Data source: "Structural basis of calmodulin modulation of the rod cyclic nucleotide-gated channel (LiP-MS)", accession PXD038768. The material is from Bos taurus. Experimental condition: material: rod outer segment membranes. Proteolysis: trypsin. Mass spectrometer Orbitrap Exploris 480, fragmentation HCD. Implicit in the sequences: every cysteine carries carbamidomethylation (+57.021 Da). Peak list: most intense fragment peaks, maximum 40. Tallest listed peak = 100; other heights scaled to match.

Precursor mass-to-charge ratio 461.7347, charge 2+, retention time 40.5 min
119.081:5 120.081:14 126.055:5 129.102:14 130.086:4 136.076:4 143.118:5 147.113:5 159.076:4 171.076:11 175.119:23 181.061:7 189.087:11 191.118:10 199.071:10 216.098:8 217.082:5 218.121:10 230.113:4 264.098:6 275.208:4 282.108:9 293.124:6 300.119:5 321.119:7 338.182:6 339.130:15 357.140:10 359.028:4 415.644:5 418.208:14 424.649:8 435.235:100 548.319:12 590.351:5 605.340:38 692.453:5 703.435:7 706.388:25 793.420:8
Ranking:
1. ESTGLPYR - firm, 99%
PTMs: none | Theoretical neutral mass: 921.4556 Da | Precursor mass error: -0.8 ppm | Share of listed intensity explained: 60% | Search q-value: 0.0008 | Neutral mass: 921.455 Da | Termini: one end was not made by the enzyme
Labelled peaks:
435.24 → y(3)+
605.34 → y(5)+
706.39 → y(6)+
175.12 → y(1)+
418.21 → y(3)-NH3+
548.32 → y(4)+
189.09 → a(2)+
357.14 → b(4)-H2O+
199.07 → b(2)-H2O+
793.42 → y(7)+
338.18 → y(2)+
300.12 → b(3)-H2O+
217.08 → b(2)+
136.08 → Imm-Y
159.08 → int(TG)